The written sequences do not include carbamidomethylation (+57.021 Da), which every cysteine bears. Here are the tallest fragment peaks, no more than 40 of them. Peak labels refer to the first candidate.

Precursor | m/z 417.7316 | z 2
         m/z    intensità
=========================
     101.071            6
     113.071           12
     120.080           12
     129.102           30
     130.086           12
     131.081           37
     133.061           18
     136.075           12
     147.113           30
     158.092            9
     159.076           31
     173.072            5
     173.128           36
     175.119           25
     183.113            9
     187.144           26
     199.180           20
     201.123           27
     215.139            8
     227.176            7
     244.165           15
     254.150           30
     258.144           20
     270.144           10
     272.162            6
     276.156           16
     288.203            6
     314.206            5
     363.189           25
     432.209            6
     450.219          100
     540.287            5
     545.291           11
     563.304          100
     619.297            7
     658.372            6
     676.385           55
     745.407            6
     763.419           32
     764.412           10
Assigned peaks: 129.10 -> y1-H2O+; 130.09 -> y1-NH3+; 131.08 -> a2+; 147.11 -> y1+; 159.08 -> b2+; 173.13 -> int. SL-CO; 183.11 -> int. SL-H2O; 199.18 -> int. LL-CO; 201.12 -> int. SL; 227.18 -> int. LL; 244.17 -> a3+; 254.15 -> b3-H2O+; 258.14 -> y2-H2O+; 272.16 -> b3+; 276.16 -> y2+; 314.21 -> int. SLL; 363.19 -> y3+; 432.21 -> y4-H2O+; 450.22 -> y4+; 545.29 -> y5-H2O+; 563.30 -> y5+; 658.37 -> y6-H2O+; 676.39 -> y6+; 745.41 -> y7-H2O+; 763.42 -> y7+
First choice: ASLLSSEK, 0.99
Modified residues: none
Chemical formula: C35H63N9O14
Bond coverage: 7 of 7
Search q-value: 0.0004

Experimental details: Proteins were proteolysed with trypsin.